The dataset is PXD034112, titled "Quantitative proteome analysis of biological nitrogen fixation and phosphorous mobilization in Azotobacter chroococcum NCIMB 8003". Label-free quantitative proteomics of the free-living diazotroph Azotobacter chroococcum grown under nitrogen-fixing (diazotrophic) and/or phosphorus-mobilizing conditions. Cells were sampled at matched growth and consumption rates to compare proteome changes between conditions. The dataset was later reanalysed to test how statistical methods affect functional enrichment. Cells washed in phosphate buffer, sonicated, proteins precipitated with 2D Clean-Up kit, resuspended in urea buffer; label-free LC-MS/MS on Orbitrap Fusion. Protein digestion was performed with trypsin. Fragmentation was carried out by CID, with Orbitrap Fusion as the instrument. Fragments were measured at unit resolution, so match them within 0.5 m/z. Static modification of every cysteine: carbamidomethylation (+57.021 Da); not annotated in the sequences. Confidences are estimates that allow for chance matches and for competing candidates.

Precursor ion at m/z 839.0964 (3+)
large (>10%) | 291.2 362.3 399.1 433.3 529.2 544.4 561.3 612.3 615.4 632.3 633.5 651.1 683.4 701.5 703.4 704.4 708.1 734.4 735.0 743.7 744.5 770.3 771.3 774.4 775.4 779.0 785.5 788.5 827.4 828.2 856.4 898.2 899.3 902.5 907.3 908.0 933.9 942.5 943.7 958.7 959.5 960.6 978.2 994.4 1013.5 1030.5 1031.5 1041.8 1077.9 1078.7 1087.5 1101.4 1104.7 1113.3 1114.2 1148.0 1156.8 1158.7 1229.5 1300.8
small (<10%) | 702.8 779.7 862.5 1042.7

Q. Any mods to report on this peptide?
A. No, none.

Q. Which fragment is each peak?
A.
291.2	y3 +SGK
362.3	y4 +A
433.3	y5 +A
561.3	y6 +Q
632.3	y7 +A
703.4	y8 +A
774.4	y9 +A
902.5	y10 +Q
959.5	y11 +G
1030.5	y12 +A
779.7	y18++
908.0	y21++ +SGI
529.2	b5
701.5	b7 +TA
788.5	b8 +S
1087.5	b11 +GIE
1229.5	b13 +AA
1300.8	b14 +A
651.1	b14++
708.1	b15++ +N
743.7	b16++ +A
779.0	b17++ +A
907.3	b20++ +GQA
978.2	b22++ +AA
1077.9	b24++ +QA
1113.3	b25++ +A
1156.8	b26++ +S
1013.5	y12-NH3
399.1	b4-NH3
612.3	b6-H2O
683.4	b7-H2O
827.4	b9-H2O
734.4	b16-H2O++
862.5	b19-H2O++
898.2	b20-H2O++
942.5	b21++ or y11-NH3
1158.7	b12 or y26++
633.5	y7 iso1
704.4	y8 iso1
775.4	y9 iso1
828.2	b9-H2O iso1
960.6	y11 iso1
1031.5	y12 iso1

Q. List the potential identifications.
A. QASEITASGIEAAANAAGQAAAQAASGK (confident)

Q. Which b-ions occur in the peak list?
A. b5, b7, b8, b11, b13, b14, b15, b16, b17, b20, b22, b24, b25 and b26.

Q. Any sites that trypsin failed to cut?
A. Count: 0.

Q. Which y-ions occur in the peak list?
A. y3, y4, y5, y6, y7, y8, y9, y10, y11, y12, y18 and y21.